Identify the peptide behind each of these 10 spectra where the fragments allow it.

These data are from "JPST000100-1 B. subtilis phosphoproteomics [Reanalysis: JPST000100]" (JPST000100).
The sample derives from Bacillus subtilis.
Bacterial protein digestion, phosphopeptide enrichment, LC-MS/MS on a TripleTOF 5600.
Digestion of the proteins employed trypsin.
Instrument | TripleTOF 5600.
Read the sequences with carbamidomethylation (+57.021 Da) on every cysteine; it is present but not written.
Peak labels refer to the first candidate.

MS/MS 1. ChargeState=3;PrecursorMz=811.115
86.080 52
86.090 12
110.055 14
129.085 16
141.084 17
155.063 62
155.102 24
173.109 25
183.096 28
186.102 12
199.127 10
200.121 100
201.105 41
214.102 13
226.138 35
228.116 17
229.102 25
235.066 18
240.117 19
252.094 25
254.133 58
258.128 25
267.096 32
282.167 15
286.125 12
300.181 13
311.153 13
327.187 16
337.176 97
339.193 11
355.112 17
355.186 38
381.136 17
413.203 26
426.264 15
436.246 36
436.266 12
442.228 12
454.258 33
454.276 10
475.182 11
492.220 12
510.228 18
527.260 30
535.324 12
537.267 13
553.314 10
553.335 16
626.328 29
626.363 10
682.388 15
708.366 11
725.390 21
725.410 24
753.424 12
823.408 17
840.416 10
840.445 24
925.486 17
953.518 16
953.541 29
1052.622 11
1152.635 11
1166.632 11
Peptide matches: unidentified

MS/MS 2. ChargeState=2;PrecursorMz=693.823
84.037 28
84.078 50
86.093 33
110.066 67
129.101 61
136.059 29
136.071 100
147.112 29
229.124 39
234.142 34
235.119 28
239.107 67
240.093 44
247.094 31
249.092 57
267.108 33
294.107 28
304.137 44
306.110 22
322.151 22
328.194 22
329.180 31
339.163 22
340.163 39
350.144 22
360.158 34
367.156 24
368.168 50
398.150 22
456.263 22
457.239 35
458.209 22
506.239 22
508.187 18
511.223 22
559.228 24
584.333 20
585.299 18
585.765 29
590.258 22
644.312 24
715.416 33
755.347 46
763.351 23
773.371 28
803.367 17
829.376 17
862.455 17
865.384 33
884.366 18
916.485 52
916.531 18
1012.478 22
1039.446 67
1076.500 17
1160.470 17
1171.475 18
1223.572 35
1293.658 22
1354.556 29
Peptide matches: unidentified

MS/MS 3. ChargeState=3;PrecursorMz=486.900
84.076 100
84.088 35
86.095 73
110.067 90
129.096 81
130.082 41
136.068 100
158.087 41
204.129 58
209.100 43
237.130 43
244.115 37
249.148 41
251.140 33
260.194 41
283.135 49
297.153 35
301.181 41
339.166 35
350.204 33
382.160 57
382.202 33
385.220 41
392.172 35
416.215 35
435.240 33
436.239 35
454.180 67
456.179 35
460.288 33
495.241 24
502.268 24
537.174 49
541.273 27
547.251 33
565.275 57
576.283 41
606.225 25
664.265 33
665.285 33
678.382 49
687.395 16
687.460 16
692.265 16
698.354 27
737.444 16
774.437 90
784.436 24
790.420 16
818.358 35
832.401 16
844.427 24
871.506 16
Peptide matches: unassigned

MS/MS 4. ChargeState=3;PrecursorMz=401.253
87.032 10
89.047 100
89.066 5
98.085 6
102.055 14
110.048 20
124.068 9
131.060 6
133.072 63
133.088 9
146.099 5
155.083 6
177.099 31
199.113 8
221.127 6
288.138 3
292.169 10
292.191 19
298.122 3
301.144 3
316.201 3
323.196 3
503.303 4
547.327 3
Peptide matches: none found

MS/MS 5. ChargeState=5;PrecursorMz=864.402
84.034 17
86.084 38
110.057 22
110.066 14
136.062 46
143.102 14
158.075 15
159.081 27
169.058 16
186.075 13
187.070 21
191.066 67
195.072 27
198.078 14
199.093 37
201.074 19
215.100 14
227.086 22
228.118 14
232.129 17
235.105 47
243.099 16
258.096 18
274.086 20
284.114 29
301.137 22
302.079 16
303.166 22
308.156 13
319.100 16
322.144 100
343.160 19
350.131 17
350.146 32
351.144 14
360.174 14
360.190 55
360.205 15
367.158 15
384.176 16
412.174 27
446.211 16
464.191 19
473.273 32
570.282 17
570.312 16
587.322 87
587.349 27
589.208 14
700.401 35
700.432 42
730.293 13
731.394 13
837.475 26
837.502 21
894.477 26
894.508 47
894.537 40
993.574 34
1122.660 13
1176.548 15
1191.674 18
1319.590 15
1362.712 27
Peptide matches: not identified

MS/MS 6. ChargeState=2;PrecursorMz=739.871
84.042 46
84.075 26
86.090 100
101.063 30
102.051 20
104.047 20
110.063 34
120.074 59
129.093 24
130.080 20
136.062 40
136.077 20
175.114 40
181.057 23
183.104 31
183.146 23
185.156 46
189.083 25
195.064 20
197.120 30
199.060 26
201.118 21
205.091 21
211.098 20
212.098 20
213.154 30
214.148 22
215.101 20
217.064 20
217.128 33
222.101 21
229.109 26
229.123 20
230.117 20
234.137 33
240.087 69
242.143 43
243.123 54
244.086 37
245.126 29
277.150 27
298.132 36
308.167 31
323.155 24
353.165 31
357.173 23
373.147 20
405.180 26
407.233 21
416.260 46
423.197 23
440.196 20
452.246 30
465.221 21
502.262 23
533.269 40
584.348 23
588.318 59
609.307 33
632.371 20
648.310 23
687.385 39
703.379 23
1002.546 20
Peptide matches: no reliable match

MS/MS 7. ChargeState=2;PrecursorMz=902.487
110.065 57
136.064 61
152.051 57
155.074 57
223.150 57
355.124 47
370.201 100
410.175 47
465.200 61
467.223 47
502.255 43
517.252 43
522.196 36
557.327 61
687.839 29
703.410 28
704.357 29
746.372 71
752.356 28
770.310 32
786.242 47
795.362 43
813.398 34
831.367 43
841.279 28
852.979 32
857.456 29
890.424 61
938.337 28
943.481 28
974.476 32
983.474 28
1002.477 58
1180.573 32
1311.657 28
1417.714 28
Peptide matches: no confident match

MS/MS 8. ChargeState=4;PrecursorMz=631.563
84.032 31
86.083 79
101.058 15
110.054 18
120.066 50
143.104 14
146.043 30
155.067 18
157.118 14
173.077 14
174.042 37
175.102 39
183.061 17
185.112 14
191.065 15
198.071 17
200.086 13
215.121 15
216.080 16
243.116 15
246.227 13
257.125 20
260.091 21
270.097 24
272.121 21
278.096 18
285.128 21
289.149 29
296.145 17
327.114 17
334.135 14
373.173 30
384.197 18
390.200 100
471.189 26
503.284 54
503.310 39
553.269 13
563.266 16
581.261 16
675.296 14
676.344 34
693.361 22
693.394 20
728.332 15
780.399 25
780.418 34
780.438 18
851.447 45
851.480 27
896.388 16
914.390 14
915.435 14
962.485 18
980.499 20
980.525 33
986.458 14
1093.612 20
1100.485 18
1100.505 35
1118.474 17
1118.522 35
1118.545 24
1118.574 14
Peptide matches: no reliable match

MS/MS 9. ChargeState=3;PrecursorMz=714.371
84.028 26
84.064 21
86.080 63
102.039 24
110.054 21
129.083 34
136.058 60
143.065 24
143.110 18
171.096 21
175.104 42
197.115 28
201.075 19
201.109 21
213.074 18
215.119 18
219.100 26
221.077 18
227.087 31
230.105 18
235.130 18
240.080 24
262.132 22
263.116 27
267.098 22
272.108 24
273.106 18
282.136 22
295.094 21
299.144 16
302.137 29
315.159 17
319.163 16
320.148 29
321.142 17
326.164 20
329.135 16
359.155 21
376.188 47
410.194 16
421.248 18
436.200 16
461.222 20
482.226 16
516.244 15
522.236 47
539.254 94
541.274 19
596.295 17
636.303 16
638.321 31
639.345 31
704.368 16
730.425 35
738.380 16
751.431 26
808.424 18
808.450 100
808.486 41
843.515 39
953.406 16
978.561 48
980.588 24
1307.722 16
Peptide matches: no confident match

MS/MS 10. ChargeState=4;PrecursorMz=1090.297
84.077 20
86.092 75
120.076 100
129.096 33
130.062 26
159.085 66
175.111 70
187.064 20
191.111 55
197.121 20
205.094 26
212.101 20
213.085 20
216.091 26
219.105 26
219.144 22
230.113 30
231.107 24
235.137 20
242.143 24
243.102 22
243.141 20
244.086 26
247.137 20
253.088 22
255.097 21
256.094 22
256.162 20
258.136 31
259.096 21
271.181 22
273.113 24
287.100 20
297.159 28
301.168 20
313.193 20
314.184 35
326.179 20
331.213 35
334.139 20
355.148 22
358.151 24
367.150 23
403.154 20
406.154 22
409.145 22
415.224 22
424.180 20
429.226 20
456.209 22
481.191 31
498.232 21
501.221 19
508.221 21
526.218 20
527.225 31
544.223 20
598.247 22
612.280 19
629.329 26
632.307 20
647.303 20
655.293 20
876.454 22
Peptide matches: unidentified